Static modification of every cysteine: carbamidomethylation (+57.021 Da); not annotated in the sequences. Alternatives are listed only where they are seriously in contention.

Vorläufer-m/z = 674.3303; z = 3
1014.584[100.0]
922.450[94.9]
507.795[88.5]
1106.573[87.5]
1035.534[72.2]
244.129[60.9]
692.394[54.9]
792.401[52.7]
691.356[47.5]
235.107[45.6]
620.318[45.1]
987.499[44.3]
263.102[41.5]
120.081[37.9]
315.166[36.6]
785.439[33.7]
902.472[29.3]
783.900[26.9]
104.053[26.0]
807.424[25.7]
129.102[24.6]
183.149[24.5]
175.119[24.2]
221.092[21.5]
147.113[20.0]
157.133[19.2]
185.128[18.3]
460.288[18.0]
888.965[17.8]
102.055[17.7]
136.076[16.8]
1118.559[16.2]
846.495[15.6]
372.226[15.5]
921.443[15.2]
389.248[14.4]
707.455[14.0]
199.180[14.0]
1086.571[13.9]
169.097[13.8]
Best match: LGMSLAALDNNETACATLR
Confidence: 0.90
Modifications: only the fixed ones; Molecular formula: C82H141N25O30S2; Calculated monoisotopic mass: 2019.9718 Da; Mass error: -1.3 ppm; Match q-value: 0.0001; Observed mass: 2019.969 Da
Assigned peaks: 792.401 y7 | 691.356 y6 | 620.318 y5 | 104.053 imm M | 175.119 y1 | 460.288 y4 | 102.055 imm E | 372.226 y3-NH3 | 921.443 y8 | 389.248 y3

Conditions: Digestion of the proteins employed trypsin. Tandem mass spectra were obtained on Orbitrap Exploris 480 by means of HCD fragmentation.